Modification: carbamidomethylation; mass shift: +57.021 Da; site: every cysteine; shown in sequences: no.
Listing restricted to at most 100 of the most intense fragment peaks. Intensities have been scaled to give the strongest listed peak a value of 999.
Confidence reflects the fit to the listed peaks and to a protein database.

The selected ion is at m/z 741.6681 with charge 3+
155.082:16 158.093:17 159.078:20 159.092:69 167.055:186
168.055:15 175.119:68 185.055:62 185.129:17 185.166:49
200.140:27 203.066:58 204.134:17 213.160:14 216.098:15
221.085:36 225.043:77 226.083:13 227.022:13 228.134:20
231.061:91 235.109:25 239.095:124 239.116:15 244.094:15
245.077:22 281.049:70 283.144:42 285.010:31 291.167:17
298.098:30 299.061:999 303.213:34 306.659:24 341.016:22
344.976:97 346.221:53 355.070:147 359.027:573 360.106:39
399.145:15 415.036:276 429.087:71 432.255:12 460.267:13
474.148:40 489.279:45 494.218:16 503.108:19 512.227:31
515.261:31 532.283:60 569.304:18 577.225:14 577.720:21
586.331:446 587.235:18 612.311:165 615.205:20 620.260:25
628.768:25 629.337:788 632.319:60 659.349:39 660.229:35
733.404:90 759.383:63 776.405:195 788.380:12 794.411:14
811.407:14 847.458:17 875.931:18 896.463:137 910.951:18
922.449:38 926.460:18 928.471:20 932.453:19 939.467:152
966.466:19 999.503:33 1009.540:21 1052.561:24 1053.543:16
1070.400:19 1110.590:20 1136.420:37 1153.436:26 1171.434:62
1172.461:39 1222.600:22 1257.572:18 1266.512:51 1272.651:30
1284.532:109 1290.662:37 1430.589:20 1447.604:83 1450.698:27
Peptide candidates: {"DDENWLCHTLYFPGEK[+43.0058]R": "high"}
Mods: carbamylation on K16 | Elemental formula: C98H139N27O31S | Monoisotopic mass: 2221.9851 Da | Matched intensity: 36% | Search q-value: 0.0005 | Neutral mass: 2221.982 Da | Residues the ladder does not order: G14-E15
Assigned peaks:
m/z 175.119: y1
m/z 346.221: y2
m/z 532.283: y4
m/z 629.337: y5
m/z 776.405: y6
m/z 939.467: y7
m/z 1052.561: y8
m/z 1290.662: y10
m/z 1450.698: y11
m/z 932.453: y14^2+
m/z 231.061: b2
m/z 360.106: b3
m/z 474.148: b4
m/z 660.229: b5
m/z 1070.400: b8
m/z 1171.434: b9
m/z 1284.532: b10
m/z 1447.604: b11
m/z 158.093: y1-NH3
m/z 515.261: y4-NH3
m/z 612.311: y5-NH3
m/z 306.659: y5-NH3^2+
m/z 759.383: y6-NH3
m/z 922.449: y7-NH3
m/z 1272.651: y10-H2O
m/z 1153.436: b9-H2O
m/z 577.225: b9-H2O^2+
m/z 577.720: b9-NH3^2+
m/z 1266.512: b10-H2O
m/z 1430.589: b11-NH3
m/z 203.066: a2
m/z 399.145: int CHT
m/z 512.227: int LCHT
m/z 159.092: Imm-W

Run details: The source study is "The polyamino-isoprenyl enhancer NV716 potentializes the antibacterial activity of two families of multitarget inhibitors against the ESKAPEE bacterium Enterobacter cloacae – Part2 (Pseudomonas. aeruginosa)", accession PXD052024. The sample under study is from Pseudomonas aeruginosa BWHPSA046. Sample conditions: strain: PAO1; material: total cell lysate; extract: streptavidin enrichment of desthiobiotin-clicked proteins. Proteins were digested with trypsin. Spectrometer: Q Exactive Plus. Peaks come from MaxQuant's processed lists, in which most multiply charged fragments are given as 1+.